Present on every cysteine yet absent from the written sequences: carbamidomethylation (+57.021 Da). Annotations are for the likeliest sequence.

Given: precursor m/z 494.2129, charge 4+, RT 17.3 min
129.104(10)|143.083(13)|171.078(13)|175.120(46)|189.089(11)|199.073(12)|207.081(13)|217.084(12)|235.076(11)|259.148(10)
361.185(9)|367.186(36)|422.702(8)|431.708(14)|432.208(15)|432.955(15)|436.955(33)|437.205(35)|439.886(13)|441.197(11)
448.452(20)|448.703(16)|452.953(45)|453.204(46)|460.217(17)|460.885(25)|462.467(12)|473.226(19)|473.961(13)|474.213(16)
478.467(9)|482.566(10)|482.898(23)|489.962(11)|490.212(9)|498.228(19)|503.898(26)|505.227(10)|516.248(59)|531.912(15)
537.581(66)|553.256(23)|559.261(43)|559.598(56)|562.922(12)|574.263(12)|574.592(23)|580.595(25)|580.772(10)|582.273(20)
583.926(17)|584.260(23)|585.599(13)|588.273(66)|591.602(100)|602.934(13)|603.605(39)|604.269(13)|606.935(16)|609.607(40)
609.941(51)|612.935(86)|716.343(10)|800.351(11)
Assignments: 175.120 is y1 +R, 361.185 is y3 +AD, 259.148 is y4 2+ +R, 367.186 is y6 2+ +SE, 431.708 is y7 2+ +E, 505.227 is y8 2+ +M[Oxidation], 460.885 is y11 3+ +RQS, 503.898 is y12 3+ +E, 537.581 is y13 3+ +T, 580.595 is y14 3+ +E, 609.607 is y15 3+ +S, 235.076 is b2 +M[Oxidation]S, 716.343 is y6-NH3, 422.702 is y7-H2O 2+, 473.226 is y8-CH4SO 2+, 171.078 is b2-CH4SO, 207.081 is a2, 489.962 is precursor-NH3 4+, 516.248 is int. ETER, 432.208 is y7 2+ isotope, 490.212 is precursor-NH3 4+ isotope, 609.941 is y15 3+ isotope
Interpretation: M[Oxidation]SETERQSM[Oxidation]ESERADR (prob. 99%)
Mods: oxidation on M1 and oxidation on M9 | Formula: C73H124N26O34S2 | Calculated mass: 1972.8215 Da

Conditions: Digestion protease: trypsin. MS/MS on Orbitrap Exploris 480, fragmentation by HCD.